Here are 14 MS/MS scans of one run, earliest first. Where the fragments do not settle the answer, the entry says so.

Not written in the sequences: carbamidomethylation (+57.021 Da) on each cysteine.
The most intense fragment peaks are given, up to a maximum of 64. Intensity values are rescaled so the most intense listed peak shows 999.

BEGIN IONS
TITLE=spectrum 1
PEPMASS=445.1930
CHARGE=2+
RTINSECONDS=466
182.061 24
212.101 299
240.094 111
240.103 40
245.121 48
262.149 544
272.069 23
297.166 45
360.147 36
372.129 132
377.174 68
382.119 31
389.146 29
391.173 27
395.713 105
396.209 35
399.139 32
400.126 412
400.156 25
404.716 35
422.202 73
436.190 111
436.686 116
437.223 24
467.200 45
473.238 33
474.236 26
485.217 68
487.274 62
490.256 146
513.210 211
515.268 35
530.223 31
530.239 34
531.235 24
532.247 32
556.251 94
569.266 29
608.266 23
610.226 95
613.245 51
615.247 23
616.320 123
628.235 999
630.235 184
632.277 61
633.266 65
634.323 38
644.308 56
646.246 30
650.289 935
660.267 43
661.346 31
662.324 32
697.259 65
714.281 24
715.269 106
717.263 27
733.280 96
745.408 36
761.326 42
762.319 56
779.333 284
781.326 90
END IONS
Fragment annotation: y2 +SR 262.149, y3 +D 377.174, y4 +L 490.256, y5 +C 650.289, y6 +E(-h2o) 761.326, b2 +QE(-h2o) 240.094, b3 +C 400.126, b4 +L 513.210, b5 +D 628.235, b6 +S 715.269, y2-NH3 245.121, y3-NH3 360.147, y4-NH3 473.238, y5-H2O 632.277, y5-NH3 633.266, b3-H2O 382.119, b5-H2O 610.226, b6-H2O 697.259, a2 212.101, a3 372.129, a4 485.217, precursor-H2O++ 436.190, precursor-NH3++ 436.686, internal-E(-h2o)C 272.069, internal-CLD 389.146
Proposed sequence: QE(-h2o)CLDSR (prob. 0.55)
Precursor neutral mass: 888.371 Da

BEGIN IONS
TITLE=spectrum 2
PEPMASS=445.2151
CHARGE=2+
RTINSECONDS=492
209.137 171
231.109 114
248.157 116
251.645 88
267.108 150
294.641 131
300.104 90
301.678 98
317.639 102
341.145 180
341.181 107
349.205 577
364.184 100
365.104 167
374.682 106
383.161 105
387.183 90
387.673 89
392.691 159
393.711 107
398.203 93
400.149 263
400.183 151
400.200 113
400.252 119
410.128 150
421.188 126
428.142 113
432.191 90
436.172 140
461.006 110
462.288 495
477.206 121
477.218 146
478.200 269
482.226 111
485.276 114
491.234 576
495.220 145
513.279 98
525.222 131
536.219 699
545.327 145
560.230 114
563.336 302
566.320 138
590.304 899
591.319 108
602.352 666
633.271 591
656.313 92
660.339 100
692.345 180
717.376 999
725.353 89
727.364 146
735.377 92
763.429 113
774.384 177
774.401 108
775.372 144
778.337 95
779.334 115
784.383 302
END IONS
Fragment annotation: no ion series assigned
Proposed sequence: unassigned
Precursor neutral mass: 888.416 Da

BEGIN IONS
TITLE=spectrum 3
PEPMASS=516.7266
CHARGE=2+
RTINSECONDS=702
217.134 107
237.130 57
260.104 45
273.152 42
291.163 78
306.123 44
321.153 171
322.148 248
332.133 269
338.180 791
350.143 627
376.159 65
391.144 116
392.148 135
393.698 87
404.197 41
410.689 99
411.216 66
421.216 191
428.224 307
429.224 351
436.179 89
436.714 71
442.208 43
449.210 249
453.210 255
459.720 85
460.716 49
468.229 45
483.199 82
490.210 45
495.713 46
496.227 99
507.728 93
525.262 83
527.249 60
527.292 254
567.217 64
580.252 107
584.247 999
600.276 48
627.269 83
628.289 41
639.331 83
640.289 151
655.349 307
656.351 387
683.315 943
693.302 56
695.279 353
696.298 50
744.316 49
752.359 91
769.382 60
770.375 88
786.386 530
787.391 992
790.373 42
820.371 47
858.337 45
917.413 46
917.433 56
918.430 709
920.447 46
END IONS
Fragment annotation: y2 +YR 338.180, y3 +D 453.210, y4 +M 584.247, y5 +V 683.315, y6 +H 820.371, y6++ 410.689, b3 +(pyro)-ETH 350.143, b4 +V 449.210, b5 +M 580.252, b6 +D 695.279, b7 +Y 858.337, y2-NH3 321.153, y3-NH3 436.179, y4-NH3 567.217, b3-H2O 332.133, a3 322.148, a4 421.216, precursor-H2O++ 507.728, internal-HVMD 483.199
Proposed sequence: (pyro)-ETHVMDYR (prob. 0.65)
Precursor neutral mass: 1031.439 Da

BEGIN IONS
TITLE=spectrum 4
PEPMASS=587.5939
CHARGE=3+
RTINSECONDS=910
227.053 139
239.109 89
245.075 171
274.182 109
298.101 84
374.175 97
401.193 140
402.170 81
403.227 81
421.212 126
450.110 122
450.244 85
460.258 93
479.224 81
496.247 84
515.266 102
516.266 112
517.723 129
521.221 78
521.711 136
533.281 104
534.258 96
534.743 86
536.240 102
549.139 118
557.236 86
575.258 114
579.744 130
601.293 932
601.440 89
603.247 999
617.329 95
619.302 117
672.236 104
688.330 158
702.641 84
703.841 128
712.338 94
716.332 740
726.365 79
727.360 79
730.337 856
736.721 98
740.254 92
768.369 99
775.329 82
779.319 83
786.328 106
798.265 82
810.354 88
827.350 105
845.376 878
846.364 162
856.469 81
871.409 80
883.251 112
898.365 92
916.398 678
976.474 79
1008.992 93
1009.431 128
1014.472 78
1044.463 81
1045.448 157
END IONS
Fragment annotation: y2 +VR 274.182, y3 +E 403.227, y5 +SE 619.302, y9 1045.448, b2 +TH 239.109, b3 +Y 402.170, b5 +SN 603.247, b6 +I 716.332, b7 +E 845.376, b8 +A 916.398, y5-H2O 601.293, y6-H2O 730.337, y7-H2O 827.350, a3 374.175, internal-EAN(-nh3) 298.101
Proposed sequence: THYSNIEAN(-nh3)ESEEVR (prob. 0.75)
Precursor neutral mass: 1759.760 Da

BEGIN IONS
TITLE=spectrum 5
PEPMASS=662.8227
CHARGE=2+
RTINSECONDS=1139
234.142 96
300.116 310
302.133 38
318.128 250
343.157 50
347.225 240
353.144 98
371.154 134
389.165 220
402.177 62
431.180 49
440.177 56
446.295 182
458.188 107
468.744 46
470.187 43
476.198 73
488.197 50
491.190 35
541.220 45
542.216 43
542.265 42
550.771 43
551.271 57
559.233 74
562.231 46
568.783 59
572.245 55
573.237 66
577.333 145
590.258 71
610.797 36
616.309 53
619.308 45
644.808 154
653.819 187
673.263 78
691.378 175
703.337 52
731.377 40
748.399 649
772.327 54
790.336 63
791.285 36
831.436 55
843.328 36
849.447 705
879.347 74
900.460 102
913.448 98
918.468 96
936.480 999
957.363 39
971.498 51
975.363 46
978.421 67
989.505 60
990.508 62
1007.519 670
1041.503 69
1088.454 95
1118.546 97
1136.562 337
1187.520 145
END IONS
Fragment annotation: y2 +SK 234.142, y3 +I 347.225, y4 +V 446.295, y5 +M 577.333, y6 +N 691.378, y7 +G 748.399, y8 +T 849.447, y9 +S 936.480, y9++ 468.744, y10 +A 1007.519, y11 +E 1136.562, y11++ 568.783, y12++ +T 619.308, b3 +STE 318.128, b4 +A 389.165, b5 +S 476.198, b9 879.347, b10 +V 978.421, y7-NH3 731.377, y8-H2O 831.436, y9-H2O 918.468, y10-H2O 989.505, y11-H2O 1118.546, y12-NH3++ 610.797, b3-H2O 300.116, b4-H2O 371.154, b5-H2O 458.188, b6-H2O 559.233, precursor-H2O++ 653.819, internal-TEA 302.133, internal-GNMV 402.177, y10-H2O 13C 990.508
Proposed sequence: STEASTGNMVISK (prob. 0.99)
PTMs: none; Calculated mass: 1323.6340 Da; Organism: Homo sapiens; Precursor neutral mass: 1323.631 Da

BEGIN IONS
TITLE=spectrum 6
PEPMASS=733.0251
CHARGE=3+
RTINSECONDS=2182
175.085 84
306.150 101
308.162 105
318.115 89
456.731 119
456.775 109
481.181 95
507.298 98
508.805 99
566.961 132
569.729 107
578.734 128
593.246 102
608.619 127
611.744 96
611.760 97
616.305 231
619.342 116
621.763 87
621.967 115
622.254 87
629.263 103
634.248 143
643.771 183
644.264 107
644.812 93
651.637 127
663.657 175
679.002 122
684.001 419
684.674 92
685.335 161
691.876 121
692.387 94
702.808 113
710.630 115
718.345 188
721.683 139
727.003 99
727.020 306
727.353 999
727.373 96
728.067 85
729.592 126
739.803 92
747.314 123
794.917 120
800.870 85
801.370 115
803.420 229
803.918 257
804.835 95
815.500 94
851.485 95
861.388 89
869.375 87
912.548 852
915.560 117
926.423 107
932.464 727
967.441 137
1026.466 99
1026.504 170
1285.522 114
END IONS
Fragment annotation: y7 815.500, y8 +P 912.548, y8++ 456.775, y9++ +T 507.298, y11++ +SH 619.342, y15++ 803.420, y17++ +EE 932.464, y18+++ +W 684.001, b11 1285.522, b15++ 869.375, y15-NH3++ 794.917, b11-H2O++ 634.248, b13-NH3++ 747.314, b17-H2O++ 967.441, precursor-H2O+++ 727.020, precursor-NH3+++ 727.353, y15++ 13C 803.918
Proposed sequence: FWEESHGSSHTPQNLITVK (prob. 0.80)
Precursor neutral mass: 2196.053 Da

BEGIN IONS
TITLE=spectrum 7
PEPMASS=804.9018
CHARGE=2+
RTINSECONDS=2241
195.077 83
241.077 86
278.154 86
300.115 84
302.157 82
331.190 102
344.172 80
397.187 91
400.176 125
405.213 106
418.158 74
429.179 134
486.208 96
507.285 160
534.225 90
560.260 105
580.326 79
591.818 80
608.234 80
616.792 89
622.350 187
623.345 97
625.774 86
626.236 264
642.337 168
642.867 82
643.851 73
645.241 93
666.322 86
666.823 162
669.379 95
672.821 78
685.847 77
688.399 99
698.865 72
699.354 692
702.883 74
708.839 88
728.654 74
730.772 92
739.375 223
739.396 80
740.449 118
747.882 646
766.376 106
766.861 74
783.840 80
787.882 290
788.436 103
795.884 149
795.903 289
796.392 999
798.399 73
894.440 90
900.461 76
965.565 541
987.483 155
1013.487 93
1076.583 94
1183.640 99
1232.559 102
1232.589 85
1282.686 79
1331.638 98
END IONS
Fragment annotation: y2 +MK 278.154, y6 740.449, y8 +PQ 965.565, y11 +TSE 1282.686, y12++ +N(deam) 699.354, y13++ +P 747.882, b10++ 560.260, b11 +L 1232.589, b11++ 616.792, b12 +V 1331.638, b12++ 666.322, y9-H2O 1076.583, y13-NH3++ 739.375, b2-NH3 195.077, b6-H2O 626.236, precursor-H2O++ 795.903, precursor-NH3++ 796.392
Proposed sequence: NPN(deam)TSEPQHLLVMK (prob. 0.85) / N(deam)PNTSEPQHLLVMK (prob. 0.05)
The fragments leave the site open.
PTMs: deamidation on N3; Calculated mass: 1607.7977 Da; Organism: Homo sapiens; Precursor neutral mass: 1607.789 Da

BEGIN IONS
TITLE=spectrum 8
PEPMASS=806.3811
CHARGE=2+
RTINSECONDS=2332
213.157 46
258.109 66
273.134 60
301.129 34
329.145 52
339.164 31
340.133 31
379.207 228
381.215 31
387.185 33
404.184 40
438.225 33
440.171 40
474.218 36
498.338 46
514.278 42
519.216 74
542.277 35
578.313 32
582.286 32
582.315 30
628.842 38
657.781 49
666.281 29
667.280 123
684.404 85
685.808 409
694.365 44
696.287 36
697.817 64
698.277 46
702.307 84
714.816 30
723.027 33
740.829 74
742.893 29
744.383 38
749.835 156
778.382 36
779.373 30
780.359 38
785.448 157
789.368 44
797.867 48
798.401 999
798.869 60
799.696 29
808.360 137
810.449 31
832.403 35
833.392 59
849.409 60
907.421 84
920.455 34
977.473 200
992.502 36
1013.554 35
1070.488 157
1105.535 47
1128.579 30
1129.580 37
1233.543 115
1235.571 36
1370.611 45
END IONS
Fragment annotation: y3 +NDR 404.184, y4 +D 519.216, y5 +F 666.281, y6 +L 779.373, y7 +Q 907.421, y8 +Y 1070.488, y9 +Y 1233.543, y10 +H 1370.611, y10++ 685.808, y11++ +Q 749.835, b3 +IQH 379.207, b4 +Y 542.277, b6 +YQ 833.392, y11-H2O++ 740.829, a4 514.278, precursor-NH3++ 797.867
Proposed sequence: IQHYYQLFDNDR (prob. 0.99)
PTMs: none; Calculated mass: 1610.7478 Da; Organism: Homo sapiens; Precursor neutral mass: 1610.748 Da

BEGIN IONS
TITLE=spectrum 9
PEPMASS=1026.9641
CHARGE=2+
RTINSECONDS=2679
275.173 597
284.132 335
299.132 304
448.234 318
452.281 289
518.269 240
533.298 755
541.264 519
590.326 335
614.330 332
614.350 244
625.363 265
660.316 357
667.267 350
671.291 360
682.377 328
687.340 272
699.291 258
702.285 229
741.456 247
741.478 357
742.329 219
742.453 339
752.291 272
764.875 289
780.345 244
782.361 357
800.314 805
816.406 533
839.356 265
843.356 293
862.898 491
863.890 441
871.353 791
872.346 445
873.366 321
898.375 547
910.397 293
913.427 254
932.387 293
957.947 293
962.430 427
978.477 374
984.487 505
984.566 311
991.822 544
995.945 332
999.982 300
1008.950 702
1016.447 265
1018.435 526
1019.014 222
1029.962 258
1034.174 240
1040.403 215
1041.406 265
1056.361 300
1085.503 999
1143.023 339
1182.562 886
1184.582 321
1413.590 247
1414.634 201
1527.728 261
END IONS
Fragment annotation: y5 614.350, y7 +SD 816.406, y10 +PGN(deam) 1085.503, y11 +P 1182.562, y16++ 863.890, b6 800.314, b7 +A 871.353, y8-H2O 913.427, a2 299.132, precursor-NH3++ 1018.435
Proposed sequence: YYAELCAPPGN(deam)SDPEQLK (prob. 0.60)
Precursor neutral mass: 2051.914 Da

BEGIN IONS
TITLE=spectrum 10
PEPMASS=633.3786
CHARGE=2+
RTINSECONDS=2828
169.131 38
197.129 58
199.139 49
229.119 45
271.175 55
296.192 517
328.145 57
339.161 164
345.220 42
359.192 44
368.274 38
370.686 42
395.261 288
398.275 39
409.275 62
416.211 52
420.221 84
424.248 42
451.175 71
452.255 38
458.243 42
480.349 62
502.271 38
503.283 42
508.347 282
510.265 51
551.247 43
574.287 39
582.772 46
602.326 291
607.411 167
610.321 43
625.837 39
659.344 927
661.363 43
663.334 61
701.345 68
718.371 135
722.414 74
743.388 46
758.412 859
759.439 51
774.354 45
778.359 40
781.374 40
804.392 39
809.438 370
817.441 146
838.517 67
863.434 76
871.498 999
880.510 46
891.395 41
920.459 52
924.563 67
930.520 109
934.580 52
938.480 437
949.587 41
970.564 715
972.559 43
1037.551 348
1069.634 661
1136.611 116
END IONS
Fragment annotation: y3 +AVR 345.220, y5 +QE 602.326, y6 +G 659.344, y7 +V 758.412, y8 +L 871.498, y9 +V 970.564, y10 +V 1069.634, b2 +PV 197.129, b3 +V 296.192, b4 +V 395.261, b5 +L 508.347, b6 +V 607.411, a2 169.131, a5 480.349
Proposed sequence: PVVVLVGQEAVR (prob. 0.99)
PTMs: none; Calculated mass: 1264.7503 Da; Organism: Homo sapiens; Precursor neutral mass: 1264.743 Da

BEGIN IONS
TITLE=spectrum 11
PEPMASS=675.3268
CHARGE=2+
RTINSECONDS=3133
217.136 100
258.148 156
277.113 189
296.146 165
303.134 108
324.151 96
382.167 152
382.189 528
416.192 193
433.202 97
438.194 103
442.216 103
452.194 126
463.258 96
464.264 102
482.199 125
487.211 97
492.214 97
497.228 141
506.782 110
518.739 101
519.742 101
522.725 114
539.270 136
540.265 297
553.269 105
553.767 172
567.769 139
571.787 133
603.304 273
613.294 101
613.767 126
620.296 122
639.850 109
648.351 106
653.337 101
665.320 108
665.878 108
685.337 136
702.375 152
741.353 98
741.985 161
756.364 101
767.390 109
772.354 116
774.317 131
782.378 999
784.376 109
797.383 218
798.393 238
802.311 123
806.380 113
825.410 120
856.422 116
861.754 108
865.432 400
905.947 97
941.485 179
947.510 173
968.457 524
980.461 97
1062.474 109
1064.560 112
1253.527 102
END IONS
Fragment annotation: y6 782.378, y7 +W 968.457, b3 +LMH 382.189, b5 +WP 665.320, a2 217.136
Proposed sequence: LMHWPYAFER (prob. 0.75)
Precursor neutral mass: 1348.639 Da

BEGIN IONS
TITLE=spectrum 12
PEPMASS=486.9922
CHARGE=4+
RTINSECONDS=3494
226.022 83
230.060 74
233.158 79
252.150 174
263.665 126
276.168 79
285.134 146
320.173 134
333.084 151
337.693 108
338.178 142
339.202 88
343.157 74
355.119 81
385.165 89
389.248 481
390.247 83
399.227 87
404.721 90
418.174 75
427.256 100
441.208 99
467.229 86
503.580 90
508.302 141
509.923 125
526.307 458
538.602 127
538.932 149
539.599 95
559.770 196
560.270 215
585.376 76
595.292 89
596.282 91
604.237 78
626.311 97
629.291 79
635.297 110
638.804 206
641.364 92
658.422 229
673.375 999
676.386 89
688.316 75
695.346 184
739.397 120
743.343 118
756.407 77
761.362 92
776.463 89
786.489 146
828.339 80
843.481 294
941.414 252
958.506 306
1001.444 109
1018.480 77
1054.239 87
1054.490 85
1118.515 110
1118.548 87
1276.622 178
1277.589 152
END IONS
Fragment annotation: y2 +TR 276.168, y3 +L 389.248, y4 +H 526.307, y5 +F 673.375, y7 +GI 843.481, y8 +D 958.506, y8+++ 320.173, y9 +C 1118.548, y9++ 559.770, y10++ +A 595.292, y11 +S 1276.622, y11++ 638.804, y12++ +I 695.346, y14+++ +SH 538.602, b7 756.407, y4-H2O 508.302, internal-FH 285.134, internal-CDG 333.084, y14+++ 13C 538.932, y9++ 13C 560.270
Proposed sequence: AFLSHISACDGIFHLTR (prob. 0.99)
PTMs: only the fixed ones; Calculated mass: 1943.9676 Da; Organism: Homo sapiens; Precursor neutral mass: 1943.940 Da

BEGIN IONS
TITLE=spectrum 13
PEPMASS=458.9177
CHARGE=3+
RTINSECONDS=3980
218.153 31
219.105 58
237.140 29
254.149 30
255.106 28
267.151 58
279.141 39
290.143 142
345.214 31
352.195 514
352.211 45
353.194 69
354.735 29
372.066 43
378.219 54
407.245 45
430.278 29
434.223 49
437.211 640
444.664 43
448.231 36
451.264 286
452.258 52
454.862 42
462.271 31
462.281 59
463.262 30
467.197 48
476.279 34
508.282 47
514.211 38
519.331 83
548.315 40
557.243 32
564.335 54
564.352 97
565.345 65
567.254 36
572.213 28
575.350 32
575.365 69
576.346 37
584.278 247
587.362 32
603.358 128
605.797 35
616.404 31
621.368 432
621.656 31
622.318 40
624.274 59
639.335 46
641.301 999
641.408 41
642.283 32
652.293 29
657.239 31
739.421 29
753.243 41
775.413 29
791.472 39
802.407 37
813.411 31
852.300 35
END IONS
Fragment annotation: y2 +DR 290.143, y3 +F 437.211, y4 +F 584.278, y5 +G 641.301, b3 +TLH 352.195, b4 +V 451.264, b5 +I 564.352, b6 +G 621.368, b8 +IG 791.472, y4-NH3 567.254, y5-NH3 624.274, b6-H2O 603.358
Proposed sequence: TLHVIGIGFFDR (prob. 0.99)
PTMs: none; Calculated mass: 1373.7456 Da; Organism: Homo sapiens; Precursor neutral mass: 1373.731 Da

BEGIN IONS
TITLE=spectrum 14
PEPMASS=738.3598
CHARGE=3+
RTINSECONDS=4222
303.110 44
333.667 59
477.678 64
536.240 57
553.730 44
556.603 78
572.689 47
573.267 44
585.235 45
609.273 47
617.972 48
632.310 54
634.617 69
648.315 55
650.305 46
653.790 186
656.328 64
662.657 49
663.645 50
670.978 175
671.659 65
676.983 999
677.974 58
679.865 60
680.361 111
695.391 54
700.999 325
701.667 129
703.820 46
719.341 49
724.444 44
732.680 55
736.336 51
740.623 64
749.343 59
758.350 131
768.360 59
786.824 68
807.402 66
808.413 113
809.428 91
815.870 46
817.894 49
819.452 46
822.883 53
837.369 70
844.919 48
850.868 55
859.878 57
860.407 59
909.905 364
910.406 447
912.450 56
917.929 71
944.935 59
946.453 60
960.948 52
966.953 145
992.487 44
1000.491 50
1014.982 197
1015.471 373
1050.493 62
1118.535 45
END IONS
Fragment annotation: y6 680.361, y8 +GA 808.413, y15++ 758.350, y16++ +D 815.870, y18++ +TS 909.905, y20++ +PI 1014.982, y20+++ 676.983, y21++ +A 1050.493, y13-H2O++ 650.305, y15-H2O++ 749.343, y17-NH3++ 850.868, precursor-NH3+++ 732.680, y18++ 13C 910.406
Proposed sequence: LAPITSDPTEATAVGAVEASFK plus a potassium ion in place of a proton (+37.956 Da), site not determined (prob. 0.40)
Precursor neutral mass: 2212.058 Da

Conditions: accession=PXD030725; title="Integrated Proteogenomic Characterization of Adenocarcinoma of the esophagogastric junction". The specimen is from Homo sapiens. Recorded for this sample: material: esophagogastric junction tissue. Protein cleavage by trypsin. MS/MS acquired on autoflex.